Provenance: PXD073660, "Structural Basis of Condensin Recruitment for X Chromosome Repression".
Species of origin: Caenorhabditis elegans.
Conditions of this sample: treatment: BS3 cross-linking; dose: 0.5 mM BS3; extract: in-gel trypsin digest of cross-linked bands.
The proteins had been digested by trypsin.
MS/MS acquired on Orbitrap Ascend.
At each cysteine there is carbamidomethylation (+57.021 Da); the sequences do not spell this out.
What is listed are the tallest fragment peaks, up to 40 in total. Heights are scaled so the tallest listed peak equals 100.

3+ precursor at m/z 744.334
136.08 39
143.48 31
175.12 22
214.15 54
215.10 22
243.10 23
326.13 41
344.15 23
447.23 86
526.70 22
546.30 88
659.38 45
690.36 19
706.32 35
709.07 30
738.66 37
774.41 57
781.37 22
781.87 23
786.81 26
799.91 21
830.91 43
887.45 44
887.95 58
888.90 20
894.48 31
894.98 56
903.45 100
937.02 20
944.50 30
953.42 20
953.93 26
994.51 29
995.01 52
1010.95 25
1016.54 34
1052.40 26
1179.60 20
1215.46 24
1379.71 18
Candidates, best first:
1) NPNEEGM[+15.9949]LEYIEDIVGTNR with a sodium ion in place of a proton (+21.982 Da); the site is not settled | 0.90
Protein match: Chromosome condensation protein dpy-27 (dpy-27, P48996) | Organism: Caenorhabditis elegans | Precursor neutral mass: 2229.980 Da
Fragment matches:
175.12,y1
447.23,y4
546.30,y5
659.38,y6
774.41,y7
903.45,y8
1016.54,y9
1179.60,y10
888.90,y15++
953.42,y16++
706.32,y18+++
1052.40,b9
1215.46,b10
738.66,p-NH3+++
136.08,immonium Y
953.93,y16++ 13C